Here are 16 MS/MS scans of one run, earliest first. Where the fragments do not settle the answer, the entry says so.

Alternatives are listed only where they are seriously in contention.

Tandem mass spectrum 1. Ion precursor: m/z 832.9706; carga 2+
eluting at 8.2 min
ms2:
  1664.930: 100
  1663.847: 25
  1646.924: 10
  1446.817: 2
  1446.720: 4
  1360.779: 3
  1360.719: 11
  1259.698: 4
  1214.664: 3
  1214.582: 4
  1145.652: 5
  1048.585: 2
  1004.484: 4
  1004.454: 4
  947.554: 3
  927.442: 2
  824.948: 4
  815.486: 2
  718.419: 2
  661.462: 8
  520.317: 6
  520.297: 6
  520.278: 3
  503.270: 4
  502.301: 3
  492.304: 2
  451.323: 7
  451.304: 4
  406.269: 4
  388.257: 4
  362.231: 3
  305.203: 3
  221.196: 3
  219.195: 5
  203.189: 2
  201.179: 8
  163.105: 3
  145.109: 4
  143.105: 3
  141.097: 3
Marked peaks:
  451.323 y1
  661.462 y3
  947.554 y6
  1048.585 y7
  1145.652 y8
  1259.698 y9
  406.269 b1
  520.297 b2
  718.419 b4
  1004.484 b7
  815.486 y5-NH3
  502.301 b2-H2O
  503.270 b2-NH3
  492.304 a2
Candidates, best first: {"(itraq8)-TNPTN(deam)GNPLK(itraq8)": "90%", "(itraq8)-TNPTNGN(deam)PLK(itraq8)": "5%"}
Intensity explained: 20%
Backbone bonds with an ion: 6 of 9
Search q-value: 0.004
Source protein: Agglutinin (Ahy_B09g099017, A0A444XSM6)
Position in protein: 63-72
Residues the ladder does not order: N5-N7, P8-L9

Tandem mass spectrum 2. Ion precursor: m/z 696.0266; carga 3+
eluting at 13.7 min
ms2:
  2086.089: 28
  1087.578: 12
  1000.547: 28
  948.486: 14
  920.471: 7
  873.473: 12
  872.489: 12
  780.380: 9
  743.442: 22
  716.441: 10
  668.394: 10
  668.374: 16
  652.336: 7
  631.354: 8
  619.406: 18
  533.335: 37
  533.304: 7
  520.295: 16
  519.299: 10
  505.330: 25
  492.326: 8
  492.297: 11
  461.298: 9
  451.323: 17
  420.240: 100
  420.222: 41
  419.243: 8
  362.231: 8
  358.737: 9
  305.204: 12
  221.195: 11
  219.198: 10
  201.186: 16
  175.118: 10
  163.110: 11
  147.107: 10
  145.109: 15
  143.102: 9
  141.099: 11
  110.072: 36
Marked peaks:
  175.118 y1
  743.442 y7
  872.489 y8
  1000.547 y9
  420.240 b1
  519.299 b2
  780.380 b4
  948.486 b6
  920.471 b14++
  110.072 imm H
Candidates, best first: {"(itraq8)-DVC(cam)TPAHQELALEAAR with an M+1 precursor": "99%"}
Intensity explained: 37%
Backbone bonds with an ion: 9 of 15
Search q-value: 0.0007
Residues the ladder does not order: C3-T4, P5-A6, L10-A14

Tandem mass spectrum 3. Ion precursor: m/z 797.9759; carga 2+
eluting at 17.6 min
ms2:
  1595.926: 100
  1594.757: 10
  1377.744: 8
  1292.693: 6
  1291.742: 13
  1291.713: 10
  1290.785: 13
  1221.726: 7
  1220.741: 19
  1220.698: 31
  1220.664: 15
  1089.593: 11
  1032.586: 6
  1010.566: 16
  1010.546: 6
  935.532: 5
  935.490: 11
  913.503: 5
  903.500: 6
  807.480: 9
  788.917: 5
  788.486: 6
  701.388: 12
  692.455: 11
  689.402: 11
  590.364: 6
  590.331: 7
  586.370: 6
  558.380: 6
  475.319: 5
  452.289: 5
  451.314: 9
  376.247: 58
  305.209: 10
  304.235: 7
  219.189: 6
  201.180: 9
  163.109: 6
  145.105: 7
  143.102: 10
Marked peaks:
  451.314 y1
  692.455 y3
  807.480 y4
  475.319 b2
  689.402 b4
  903.500 b6
  305.209 cleaved tag
Candidates, best first: {"(itraq8)-GLDVVN(deam)QIK(itraq8)": "80%"}

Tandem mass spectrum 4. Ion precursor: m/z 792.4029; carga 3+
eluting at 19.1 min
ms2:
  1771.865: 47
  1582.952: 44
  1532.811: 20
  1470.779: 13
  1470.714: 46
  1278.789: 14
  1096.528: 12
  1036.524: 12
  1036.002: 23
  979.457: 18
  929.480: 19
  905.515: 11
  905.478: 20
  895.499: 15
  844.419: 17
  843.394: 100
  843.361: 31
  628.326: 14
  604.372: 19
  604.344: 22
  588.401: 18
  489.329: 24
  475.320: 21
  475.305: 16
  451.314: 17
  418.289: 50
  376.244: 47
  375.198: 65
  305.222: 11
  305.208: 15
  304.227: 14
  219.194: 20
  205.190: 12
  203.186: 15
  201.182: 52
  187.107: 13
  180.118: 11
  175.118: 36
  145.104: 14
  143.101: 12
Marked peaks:
  175.118 y1
  375.198 y3
  843.394 y7
  1470.714 y13
  1771.865 y16
  979.457 y18++
  418.289 b1
  489.329 b2
  604.372 b3
  905.478 b6
  1532.811 b12
  1036.524 b17++
  1096.528 y9-H2O
  187.107 int SV
  305.208 cleaved tag
Candidates, best first: {"(itraq8)-LAN(deam)SVDVGSLRDPQQDAER": "70%"}

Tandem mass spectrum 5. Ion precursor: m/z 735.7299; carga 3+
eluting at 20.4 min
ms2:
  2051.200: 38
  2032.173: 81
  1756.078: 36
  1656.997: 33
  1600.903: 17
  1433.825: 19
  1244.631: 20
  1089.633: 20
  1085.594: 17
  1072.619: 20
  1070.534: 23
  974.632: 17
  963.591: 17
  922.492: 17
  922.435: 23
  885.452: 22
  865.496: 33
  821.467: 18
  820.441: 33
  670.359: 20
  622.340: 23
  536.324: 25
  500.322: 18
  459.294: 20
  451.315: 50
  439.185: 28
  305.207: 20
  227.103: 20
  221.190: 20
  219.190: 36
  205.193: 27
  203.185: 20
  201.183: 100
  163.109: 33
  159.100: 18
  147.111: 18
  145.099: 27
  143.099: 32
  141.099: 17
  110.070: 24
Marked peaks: nothing assigned
Candidates, best first: none found

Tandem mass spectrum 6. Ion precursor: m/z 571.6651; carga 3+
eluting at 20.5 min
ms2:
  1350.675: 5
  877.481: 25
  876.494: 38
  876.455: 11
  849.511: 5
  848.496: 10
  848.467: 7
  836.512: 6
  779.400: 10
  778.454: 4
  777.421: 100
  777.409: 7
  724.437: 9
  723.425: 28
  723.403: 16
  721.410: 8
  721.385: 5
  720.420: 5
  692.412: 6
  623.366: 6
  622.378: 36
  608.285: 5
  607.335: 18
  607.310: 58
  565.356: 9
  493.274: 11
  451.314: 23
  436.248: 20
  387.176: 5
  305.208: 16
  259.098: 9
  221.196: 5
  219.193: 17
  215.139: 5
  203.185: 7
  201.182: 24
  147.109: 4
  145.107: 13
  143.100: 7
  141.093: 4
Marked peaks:
  451.314 y1
  565.356 y2
  622.378 y3
  723.425 y4
  836.512 y5
  436.248 b1
  493.274 b2
  607.310 b3
  777.421 b5
  876.494 b6
  848.496 a6
  215.139 int IT
  305.208 cleaved tag
Candidates, best first: {"(itraq8)-MGNIGVITGNK(itraq8) with an M+1 precursor": "99%"}
Intensity explained: 59%
Backbone bonds with an ion: 9 of 10
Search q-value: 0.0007
Residues the ladder does not order: I4-G5

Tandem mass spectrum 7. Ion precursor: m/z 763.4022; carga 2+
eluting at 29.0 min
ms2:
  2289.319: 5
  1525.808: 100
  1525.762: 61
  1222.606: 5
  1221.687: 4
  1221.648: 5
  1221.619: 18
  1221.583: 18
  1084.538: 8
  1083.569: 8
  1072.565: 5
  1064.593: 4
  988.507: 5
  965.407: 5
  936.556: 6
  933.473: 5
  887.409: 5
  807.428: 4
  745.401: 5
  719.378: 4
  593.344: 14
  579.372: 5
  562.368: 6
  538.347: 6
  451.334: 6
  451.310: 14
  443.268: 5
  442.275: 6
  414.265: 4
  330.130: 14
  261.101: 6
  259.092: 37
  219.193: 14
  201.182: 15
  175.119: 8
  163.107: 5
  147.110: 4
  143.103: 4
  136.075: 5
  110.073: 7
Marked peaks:
  175.119 y1
  593.344 y5
  807.428 y7
  442.275 b1
  110.073 imm H
Candidates, best first: {"(itraq8)-HFEVDLSAFR with an M+1 precursor": "75%"}

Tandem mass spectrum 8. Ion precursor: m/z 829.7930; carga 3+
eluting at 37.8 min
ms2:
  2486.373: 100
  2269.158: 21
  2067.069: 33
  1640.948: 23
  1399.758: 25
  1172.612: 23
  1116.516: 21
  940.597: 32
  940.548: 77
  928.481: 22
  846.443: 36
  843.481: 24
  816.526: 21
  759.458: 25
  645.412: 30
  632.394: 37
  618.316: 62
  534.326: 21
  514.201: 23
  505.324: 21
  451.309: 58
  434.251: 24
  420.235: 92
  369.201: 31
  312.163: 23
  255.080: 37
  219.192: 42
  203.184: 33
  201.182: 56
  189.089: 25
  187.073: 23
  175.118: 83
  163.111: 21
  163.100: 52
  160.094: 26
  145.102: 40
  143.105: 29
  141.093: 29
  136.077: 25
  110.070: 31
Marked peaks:
  175.118 y1
  618.316 y6
  846.443 y8
  420.235 b1
  632.394 b3
  816.526 b5
  1640.948 b13
  505.324 a2
  2486.373 p
Candidates, best first: {"(itraq8)-DIVLALATNRPGDLDSAVADR with an M+1 precursor": "40%", "(itraq8)-DIVLALATN(deam)RPGDLDSAVADR": "35%"}

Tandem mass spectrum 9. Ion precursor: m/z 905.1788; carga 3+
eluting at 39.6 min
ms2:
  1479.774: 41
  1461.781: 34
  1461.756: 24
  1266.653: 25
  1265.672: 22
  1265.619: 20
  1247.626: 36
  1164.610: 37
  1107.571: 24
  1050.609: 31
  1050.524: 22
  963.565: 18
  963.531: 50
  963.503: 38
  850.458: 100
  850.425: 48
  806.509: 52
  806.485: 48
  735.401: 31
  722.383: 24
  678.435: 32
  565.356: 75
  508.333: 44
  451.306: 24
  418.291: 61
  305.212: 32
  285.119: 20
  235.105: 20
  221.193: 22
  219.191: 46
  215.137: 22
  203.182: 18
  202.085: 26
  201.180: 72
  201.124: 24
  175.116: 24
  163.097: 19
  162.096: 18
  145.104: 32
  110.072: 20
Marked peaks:
  508.333 y2
  565.356 y3
  678.435 y4
  806.509 y6
  418.291 b1
  735.401 b4
  850.458 b5
  963.531 b6
  1107.571 b8
  1164.610 b9
  1265.672 b10
  1479.774 b12
  1247.626 b10-H2O
  1461.781 b12-H2O
  201.124 int IS
  215.137 int TI
  305.212 cleaved tag
Candidates, best first: {"(itraq8)-LTSEDISGGTITLSNIGAIGGK(itraq8) with an M+1 precursor": "90%", "(itraq8)-LTSEDISGGTITLSN(deam)IGAIGGK(itraq8)": "10%"}
Intensity explained: 52%
Backbone bonds with an ion: 12 of 21
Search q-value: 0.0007
Source protein: Dihydrolipoamide acetyltransferase component of pyruvate dehydrogenase complex (Ahy_B01g055632, A0A445AWR5)
Position in protein: 425-446
Residues the ladder does not order: T2-E4, S7-G8, I11-T12, L13-I16, G17-A18, G21-K22

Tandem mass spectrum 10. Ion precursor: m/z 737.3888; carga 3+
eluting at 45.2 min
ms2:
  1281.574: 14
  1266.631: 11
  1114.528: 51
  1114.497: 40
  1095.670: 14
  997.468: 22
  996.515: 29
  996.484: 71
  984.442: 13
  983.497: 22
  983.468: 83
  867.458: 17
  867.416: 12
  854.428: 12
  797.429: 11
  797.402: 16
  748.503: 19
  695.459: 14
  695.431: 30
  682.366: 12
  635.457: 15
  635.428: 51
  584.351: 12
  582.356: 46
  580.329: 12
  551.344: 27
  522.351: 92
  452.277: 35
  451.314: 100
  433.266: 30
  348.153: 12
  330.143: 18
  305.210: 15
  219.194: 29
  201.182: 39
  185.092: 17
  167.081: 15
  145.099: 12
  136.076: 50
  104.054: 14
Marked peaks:
  451.314 y1
  522.351 y2
  635.428 y3
  748.503 y4
  1095.670 y7
  452.277 b1
  551.344 b2
  797.402 b4
  854.428 b5
  983.468 b6
  1114.528 b7
  167.081 int PS-H2O
  185.092 int PS
  330.143 int PSY-H2O
  348.153 int PSY
  104.054 imm M
  136.076 imm Y
  305.210 cleaved tag
Candidates, best first: {"(itraq8)-FVMDGEMPSYLLAK(itraq8) with an M+1 precursor": "99%"}
Intensity explained: 56%
Backbone bonds with an ion: 10 of 13
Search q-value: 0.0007
Source protein: Aconitase/3-isopropylmalate dehydratase large subunit alpha/beta/alpha domain-containing protein (Ahy_A08g041269, A0A445C252)
Position in protein: 242-255
Residues the ladder does not order: M3-D4, P8-Y10

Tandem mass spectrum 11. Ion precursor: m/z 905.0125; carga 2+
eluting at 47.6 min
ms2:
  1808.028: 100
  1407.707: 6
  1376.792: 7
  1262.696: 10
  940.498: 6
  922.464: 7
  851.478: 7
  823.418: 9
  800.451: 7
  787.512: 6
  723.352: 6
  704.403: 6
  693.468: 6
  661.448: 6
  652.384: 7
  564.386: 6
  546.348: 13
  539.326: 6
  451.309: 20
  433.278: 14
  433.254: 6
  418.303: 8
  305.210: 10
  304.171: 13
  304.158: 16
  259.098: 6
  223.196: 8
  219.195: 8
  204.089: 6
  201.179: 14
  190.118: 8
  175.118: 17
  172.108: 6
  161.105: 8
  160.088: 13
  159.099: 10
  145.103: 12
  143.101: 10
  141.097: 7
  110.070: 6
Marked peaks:
  175.118 y1
  304.158 y2
  922.464 y7
  1262.696 y10
  433.278 b1
  546.348 b2
  787.512 b4
  1808.028 p
Candidates, best first: {"(itraq8)-QIIQVVQYLDER with an M+1 precursor": "99%"}
Intensity explained: 41%
Backbone bonds with an ion: 6 of 11
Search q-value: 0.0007
Source protein: SMC hinge domain-containing protein (Ahy_A07g031603, A0A445C4G7)
Position in protein: 180-191
Residues the ladder does not order: I3-Q4, V6-D10

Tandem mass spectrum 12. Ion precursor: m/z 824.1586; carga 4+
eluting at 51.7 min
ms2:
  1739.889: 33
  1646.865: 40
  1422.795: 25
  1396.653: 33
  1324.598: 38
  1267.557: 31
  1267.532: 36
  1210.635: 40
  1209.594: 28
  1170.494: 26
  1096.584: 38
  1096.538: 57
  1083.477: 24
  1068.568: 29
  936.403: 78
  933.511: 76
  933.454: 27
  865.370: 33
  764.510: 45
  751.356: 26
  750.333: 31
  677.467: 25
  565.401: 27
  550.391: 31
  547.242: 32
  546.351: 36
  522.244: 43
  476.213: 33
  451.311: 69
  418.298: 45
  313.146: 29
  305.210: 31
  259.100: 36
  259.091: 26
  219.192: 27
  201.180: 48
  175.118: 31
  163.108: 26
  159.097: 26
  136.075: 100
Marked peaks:
  175.118 y1
  522.244 y4
  750.333 y6
  865.370 y7
  936.403 y8
  1083.477 y9
  1170.494 y10
  1267.557 y11
  1324.598 y12
  418.298 b1
  546.351 b2
  933.511 b7
  1096.538 b8
  259.100 int SGGG
  476.213 int PSQY
  136.075 imm Y
  305.210 cleaved tag
Candidates, best first: {"(itraq8)-LQESGGGYLLVPSQYAGPSFADLDESMR with an M+2 precursor": "85%", "(itraq8)-LQESGGGYLLVPSQ(deam)YAGPSFADLDESMR with an M+1 precursor": "5%"}
Intensity explained: 49%
Backbone bonds with an ion: 13 of 27
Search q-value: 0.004
Residues the ladder does not order: E3-G7, L9-A16, L23-D24, E25-M27

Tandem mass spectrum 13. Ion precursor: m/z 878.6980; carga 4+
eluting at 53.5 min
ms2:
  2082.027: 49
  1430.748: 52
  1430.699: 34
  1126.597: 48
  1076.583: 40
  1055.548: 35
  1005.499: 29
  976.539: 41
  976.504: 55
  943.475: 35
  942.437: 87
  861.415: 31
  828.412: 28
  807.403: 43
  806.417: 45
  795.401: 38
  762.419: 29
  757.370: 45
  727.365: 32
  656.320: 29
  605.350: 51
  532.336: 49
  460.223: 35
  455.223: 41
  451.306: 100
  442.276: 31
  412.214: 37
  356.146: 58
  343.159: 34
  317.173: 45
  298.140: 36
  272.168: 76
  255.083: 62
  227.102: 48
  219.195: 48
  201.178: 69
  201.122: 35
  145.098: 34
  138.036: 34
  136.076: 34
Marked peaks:
  272.168 y2
  442.276 y4
  605.350 y5
  806.417 y7
  976.504 y9
  1430.748 y13
  943.475 y17++
  460.223 b4
  757.370 b7
  828.412 b8
  1055.548 b10
  1126.597 b11
  2082.027 b20
  343.159 int IDN
  356.146 int PEE
  136.076 imm Y
Candidates, best first: {"TDSRPSIANLAGENSIIDNLPEEVVANSYGLPR": "90%"}
Intensity explained: 40%
Backbone bonds with an ion: 12 of 32
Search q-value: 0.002
Residues the ladder does not order: T1-R4, P5-I7, N9-L10, G12-I16, I17-L20, P21-V24, V25-A26, N27-S28, G30-L31, P32-R33

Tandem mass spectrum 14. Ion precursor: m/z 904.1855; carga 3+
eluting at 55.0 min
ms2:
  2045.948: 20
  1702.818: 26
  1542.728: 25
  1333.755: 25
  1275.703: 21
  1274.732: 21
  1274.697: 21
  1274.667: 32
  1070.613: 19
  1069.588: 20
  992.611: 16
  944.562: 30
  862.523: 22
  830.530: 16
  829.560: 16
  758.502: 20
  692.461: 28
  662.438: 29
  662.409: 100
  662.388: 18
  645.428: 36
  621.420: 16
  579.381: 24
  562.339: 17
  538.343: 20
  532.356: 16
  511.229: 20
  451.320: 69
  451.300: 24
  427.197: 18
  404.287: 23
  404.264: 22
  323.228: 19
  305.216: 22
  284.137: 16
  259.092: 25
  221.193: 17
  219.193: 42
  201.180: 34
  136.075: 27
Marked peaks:
  451.320 y1
  662.409 y3
  862.523 y5
  404.287 b1
  645.428 b3
  758.502 b4
  829.560 b5
  944.562 b6
  1274.697 b10
  1070.613 b8-H2O
  305.216 cleaved tag
  1275.703 b10 13C
Candidates, best first: {"(itraq8)-VQILADSGADLLAFETVPNK(itraq8) with an M+1 precursor": "90%"}
Intensity explained: 39%
Backbone bonds with an ion: 9 of 19
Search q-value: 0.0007
Residues the ladder does not order: Q2-I3, S7-D10, L11-E15, T16-V17, P18-N19

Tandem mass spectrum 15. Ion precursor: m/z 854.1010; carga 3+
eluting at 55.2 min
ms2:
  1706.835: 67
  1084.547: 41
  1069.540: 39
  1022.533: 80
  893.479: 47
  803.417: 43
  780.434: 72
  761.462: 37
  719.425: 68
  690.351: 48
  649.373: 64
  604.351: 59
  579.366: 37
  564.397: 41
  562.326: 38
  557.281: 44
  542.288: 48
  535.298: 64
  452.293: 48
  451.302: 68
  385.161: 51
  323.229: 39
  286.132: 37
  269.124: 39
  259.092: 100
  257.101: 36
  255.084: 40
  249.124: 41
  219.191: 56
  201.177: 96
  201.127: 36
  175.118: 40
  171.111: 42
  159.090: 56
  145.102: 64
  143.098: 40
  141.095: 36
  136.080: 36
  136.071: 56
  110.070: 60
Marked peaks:
  175.118 y1
  690.351 y6
  803.417 y7
  649.373 b4
  780.434 b5
  1022.533 b7
Candidates, best first: {"(itraq8)-GLSSMIEIVNMDYIN(deam)TAVER": "20%", "(itraq8)-LVMEEHDESSQRRAAINDR": "15%", "(itraq8)-GLSSMIEIVNMDYINTAVER with an M+1 precursor": "10%"}

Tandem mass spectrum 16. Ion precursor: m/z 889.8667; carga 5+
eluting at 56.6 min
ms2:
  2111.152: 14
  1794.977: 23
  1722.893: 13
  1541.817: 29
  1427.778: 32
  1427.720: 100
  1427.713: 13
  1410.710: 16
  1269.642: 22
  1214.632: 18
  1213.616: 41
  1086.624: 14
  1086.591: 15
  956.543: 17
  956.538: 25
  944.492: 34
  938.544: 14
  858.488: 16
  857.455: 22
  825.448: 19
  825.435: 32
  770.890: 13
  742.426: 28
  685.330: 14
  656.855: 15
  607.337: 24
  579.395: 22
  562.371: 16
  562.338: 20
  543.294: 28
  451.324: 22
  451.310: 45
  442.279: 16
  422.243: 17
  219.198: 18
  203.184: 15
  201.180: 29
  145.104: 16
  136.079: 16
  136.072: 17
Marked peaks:
  451.324 y1
  857.455 y4
  944.492 y5
  442.279 b1
  742.426 b4
  422.243 b5++
  956.543 b6
  543.294 b7++
  607.337 b8++
  656.855 b9++
  1427.720 b10
  2111.152 b17
  825.448 b5-H2O
  938.544 b6-H2O
  1410.710 b10-NH3
  1794.977 b14-NH3
Candidates, best first: {"(itraq8)-HSVNTIEQVDILSALADVALEREDFETSLSDYQK(itraq8) with an M+1 precursor": "65%", "(itraq8)-HSVNTIEQ(deam)VDILSALADVALEREDFETSLSDYQK(itraq8)": "20%"}

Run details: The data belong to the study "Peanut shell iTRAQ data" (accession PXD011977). Species of origin: Arachis hypogaea. The sample was digested using trypsin. The instrument in this experiment was TripleTOF 5600.